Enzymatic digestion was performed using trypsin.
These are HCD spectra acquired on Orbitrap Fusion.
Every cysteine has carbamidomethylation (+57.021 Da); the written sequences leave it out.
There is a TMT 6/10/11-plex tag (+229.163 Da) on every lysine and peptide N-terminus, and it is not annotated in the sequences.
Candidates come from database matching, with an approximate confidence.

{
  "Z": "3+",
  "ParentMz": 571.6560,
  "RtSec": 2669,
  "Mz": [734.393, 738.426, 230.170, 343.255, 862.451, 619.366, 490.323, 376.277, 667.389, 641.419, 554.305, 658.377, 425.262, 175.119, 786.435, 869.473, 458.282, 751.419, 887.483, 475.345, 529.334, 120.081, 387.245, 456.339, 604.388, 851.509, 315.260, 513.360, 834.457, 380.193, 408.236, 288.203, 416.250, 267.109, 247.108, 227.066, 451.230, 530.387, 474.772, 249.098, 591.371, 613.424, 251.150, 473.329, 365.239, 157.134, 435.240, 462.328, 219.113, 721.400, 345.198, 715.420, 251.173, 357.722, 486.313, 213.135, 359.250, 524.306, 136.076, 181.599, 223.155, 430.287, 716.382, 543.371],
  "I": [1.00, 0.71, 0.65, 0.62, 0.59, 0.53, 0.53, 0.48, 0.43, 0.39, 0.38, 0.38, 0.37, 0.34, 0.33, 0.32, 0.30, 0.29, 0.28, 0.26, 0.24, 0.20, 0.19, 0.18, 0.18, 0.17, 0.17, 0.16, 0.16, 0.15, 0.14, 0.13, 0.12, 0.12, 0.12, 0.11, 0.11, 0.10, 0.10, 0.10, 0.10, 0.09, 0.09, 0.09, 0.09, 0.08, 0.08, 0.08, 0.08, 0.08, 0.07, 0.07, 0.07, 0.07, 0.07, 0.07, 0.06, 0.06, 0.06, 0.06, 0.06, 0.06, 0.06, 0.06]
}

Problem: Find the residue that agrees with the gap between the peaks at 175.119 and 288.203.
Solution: The gap amounts to 113.084; the matching residue is leucine or isoleucine (L/I) at residue mass 113.084.

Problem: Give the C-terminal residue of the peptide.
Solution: Arginine (R)

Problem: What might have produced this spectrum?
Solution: LFEDQLALEHLR (0.99)

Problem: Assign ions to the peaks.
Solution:
120.081 → imm. F
175.119 → y1
213.135 → y3^2
223.155 → internal-HL-28
230.170 → tag ion
249.098 → internal-EH-18
251.150 → internal-HL
267.109 → internal-EH
288.203 → y2
315.260 → a1
343.255 → b1
380.193 → internal-LEH
408.236 → y3-17
425.262 → y3
451.230 → internal-ALEH
462.328 → a2
490.323 → b2
554.305 → y4
591.371 → a3
619.366 → b3
667.389 → y5
716.382 → b4-18
721.400 → y6-17
734.393 → b4
738.426 → y6
834.457 → a5
851.509 → y7
862.451 → b5

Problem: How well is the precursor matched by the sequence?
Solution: Computed m/z 571.6559, giving +0.1 ppm error.

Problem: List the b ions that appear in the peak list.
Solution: b1, b2, b3, b4 and b5.